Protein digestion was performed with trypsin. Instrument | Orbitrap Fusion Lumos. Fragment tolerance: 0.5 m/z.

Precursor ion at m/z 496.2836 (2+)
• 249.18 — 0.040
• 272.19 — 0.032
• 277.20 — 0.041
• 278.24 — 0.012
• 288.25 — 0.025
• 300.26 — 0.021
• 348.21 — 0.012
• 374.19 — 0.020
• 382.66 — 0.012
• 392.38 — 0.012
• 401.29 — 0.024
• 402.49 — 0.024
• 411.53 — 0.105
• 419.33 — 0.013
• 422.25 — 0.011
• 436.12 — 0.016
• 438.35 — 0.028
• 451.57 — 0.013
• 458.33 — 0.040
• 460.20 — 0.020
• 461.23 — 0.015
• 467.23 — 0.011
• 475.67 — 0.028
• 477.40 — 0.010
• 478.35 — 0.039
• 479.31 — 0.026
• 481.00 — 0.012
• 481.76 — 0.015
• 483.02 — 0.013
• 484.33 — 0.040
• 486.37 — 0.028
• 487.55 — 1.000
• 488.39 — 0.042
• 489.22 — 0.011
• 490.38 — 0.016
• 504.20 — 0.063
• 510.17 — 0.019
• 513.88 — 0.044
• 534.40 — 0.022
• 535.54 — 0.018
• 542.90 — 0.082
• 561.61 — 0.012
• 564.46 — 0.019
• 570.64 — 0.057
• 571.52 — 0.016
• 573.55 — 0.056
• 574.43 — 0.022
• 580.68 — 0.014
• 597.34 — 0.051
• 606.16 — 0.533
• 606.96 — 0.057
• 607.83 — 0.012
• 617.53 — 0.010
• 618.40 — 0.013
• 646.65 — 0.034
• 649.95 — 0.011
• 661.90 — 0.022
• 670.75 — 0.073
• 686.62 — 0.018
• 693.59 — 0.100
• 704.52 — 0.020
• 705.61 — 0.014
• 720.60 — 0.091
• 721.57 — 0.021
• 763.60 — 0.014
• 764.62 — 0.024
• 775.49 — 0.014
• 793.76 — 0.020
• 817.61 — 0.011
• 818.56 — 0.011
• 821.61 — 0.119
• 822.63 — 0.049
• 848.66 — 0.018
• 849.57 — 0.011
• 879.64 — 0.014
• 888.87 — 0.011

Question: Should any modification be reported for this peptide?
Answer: No, none.

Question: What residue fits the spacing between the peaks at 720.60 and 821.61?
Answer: The gap is 101.01, which matches threonine (T), residue mass 101.05.

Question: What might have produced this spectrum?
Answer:
  GLTFDGLLR, 98%

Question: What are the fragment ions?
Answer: 272.19 (b3); 288.25 (y2); 411.53 (y7(2+)); 458.33 (y4); 487.55 (prec-18(2+)); 534.40 (b5); 704.52 (b7); 720.60 (y6); 721.57 (y6 isotope); 821.61 (y7); 822.63 (y7 isotope)

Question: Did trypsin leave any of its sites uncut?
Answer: Missed sites: 0.

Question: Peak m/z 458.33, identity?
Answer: The peak at m/z 458.33 belongs to y4, i.e. the last 4 residues (GLLR), charge 1+.

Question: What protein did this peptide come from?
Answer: EF-hand domain-containing protein (SELMODRAFT_447866, D8T2X8), residues 72 to 80; the same sequence is also encoded elsewhere (other genes: 1).